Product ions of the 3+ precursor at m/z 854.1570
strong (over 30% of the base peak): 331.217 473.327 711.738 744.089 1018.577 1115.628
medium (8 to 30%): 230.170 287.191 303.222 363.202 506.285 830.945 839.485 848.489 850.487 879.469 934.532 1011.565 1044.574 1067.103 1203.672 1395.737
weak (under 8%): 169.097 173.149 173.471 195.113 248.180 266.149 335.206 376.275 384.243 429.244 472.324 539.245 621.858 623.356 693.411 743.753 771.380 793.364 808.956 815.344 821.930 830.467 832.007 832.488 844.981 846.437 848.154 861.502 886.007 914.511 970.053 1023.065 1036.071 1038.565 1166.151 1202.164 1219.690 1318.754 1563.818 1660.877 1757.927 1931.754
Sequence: (tmt)-TPPPAPAPQRPPLPPQTDPK(tmt) (99%)
Modified residues: a TMT 6/10/11-plex tag on the N-terminus and a TMT 6/10/11-plex tag on K20
Molecular formula: C112[13C]8H192N28[15N]2O31
Monoisotopic mass: 2559.4579 Da
Share of listed intensity explained: 72%
Protein's organism: Chaetomium thermophilum
Measured neutral mass: 2559.449 Da
Assigned peaks: int(PA) (169.10), int(PP) (195.11), intact tag (230.17), int(PPA) (266.15), a1 (303.22), b1 (331.22), int(PPPA) (363.20), y1 (376.28), y2 (473.33), y7^2+ (506.29), int(PPQTD) (539.25), b10^2+ (621.86), b5 (693.41), y18^3+ (711.74), y19^3+ (744.09), parent-18^3+ (848.15), parent-17^3+ (848.49), y13^2+ (850.49), b7 (861.50), y14^2+ (886.01), y6 (914.51), y15^2+ (934.53), y16^2+ (970.05), y7 (1011.57), y17^2+ (1018.58), b18^2+ (1044.57), y18^2+ (1067.10), y19^2+ (1115.63), y10 (1318.75)

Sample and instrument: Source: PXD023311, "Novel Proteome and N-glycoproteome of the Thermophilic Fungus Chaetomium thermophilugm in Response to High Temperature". The sample is from Thermochaetoides thermophila. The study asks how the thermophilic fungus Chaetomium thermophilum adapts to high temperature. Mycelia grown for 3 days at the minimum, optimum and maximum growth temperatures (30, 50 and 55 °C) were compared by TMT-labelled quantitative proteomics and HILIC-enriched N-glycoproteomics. Proteolysis: trypsin. Fragmentation: HCD; instrument: Q Exactive Plus.